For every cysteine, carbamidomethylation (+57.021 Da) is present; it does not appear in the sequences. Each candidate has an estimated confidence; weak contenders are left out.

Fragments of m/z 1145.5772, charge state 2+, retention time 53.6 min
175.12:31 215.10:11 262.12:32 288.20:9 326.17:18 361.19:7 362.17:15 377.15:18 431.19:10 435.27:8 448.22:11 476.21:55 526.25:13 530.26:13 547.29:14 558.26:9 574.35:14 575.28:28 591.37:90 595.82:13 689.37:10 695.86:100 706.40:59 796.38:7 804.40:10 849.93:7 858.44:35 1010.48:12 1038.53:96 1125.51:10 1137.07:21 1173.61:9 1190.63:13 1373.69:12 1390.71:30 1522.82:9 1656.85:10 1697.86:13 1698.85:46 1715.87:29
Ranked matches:
1) VDFNVPLDAEGNVVDDFRIR: firm
Formula: C101H156N28O33
Monoisotopic mass: 2289.1390 Da
Explained intensity: 92%
Backbone bonds with an ion: 10 of 19
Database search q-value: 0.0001
Source protein: Phosphoglycerate kinase (pgk, B5Y8I0)
Location: 20-39
Species: Coprothermobacter proteolyticus
Observed mass: 2289.140 Da
Order not fixed by the main ion series: V1-D2, P6-D8, A9-E10, G11-D15, F17-R18
Assigned peaks: y1 (175.12), b2 (215.10), int(FN) (262.12), y2 (288.20), int(PLD) (326.17), int(FNV) (361.19), b3 (362.17), int(DFN) (377.15), a4 (448.22), b4 (476.21), int(PLDAE) (526.25), a5 (547.29), b5-NH3 (558.26), y4-NH3 (574.35), b5 (575.28), y4 (591.37), y10^2+ (595.82), y5-NH3 (689.37), y12^2+ (695.86), y5 (706.40), y6-NH3 (804.40), y15-NH3^2+ (849.93), y15^2+ (858.44), y18^2+ (1038.53), precursor-NH3^2+ (1137.07), y10-NH3 (1173.61), y10 (1190.63), y12-NH3 (1373.69), y12 (1390.71), y15-H2O (1697.86), y15-NH3 (1698.85), y15 (1715.87)

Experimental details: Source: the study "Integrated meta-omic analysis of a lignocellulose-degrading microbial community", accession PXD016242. Experimental condition: organism: SEM1b microbial consortium (Ruminiclostridium thermocellum, Coprothermobacter proteolyticus, Methanothermobacter thermautotrophicus and others); material: cells from culture; medium: spruce cellulose medium; time: 23 h. For digestion, trypsin was used. How were the spectra acquired? On Q Exactive, using HCD.